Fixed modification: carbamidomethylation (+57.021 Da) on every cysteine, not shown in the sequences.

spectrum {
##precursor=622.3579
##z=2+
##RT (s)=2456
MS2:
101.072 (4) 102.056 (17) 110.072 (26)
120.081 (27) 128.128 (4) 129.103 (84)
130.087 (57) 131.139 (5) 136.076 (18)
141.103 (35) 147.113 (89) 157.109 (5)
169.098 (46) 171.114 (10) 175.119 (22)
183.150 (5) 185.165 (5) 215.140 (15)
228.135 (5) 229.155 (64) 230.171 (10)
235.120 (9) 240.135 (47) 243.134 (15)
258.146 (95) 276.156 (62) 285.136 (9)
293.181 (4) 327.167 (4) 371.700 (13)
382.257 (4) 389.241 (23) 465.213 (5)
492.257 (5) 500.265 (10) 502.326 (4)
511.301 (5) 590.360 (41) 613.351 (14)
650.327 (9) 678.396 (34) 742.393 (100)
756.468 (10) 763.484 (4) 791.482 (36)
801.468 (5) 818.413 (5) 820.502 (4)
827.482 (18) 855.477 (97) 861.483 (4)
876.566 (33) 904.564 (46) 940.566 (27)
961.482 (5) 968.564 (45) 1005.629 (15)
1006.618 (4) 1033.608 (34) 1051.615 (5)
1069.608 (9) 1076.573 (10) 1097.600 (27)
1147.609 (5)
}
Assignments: y1 +K = 147.113, y2 +E = 276.156, y3 +I = 389.241, y4 +I = 502.326, b4 = 500.265, b5 +I = 613.351, b6 +E = 742.393, b6++ = 371.700, b7 +I = 855.477, b8 +I = 968.564, b9 +E = 1097.600, y1-H2O = 129.103, y1-NH3 = 130.087, y2-H2O = 258.146, y9-H2O = 1069.608, b6-CH4SO = 678.396, b7-CH4SO = 791.482, b8-CH4SO = 904.564, b9-CH4SO = 1033.608, a7 = 827.482, a8 = 940.566, parent-CH4SO++ = 590.360, internal IE-CO = 215.140, internal IE = 243.134, imm(E) = 102.056
Leading candidate: RPM(ox)VIEIIEK
Posterior probability: 0.99
Could also be: n/a
Modifications: oxidation on M3
Elemental formula: C55H98N14O16S
Error: +0.5 ppm
Explained intensity: 67%
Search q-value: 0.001
From protein: Complex I assembly factor TMEM126B, mitochondrial (TMEM126B, Q8IUX1)
Precursor neutral mass: 1242.701 Da

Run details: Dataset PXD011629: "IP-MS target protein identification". Experimental condition: material: SDS-PAGE gel band of immunoprecipitate; treatment: immunoprecipitation with monoclonal antibody; extract: antibody pull-down, in-gel digest. enzyme=trypsin. The method of fragmentation was HCD.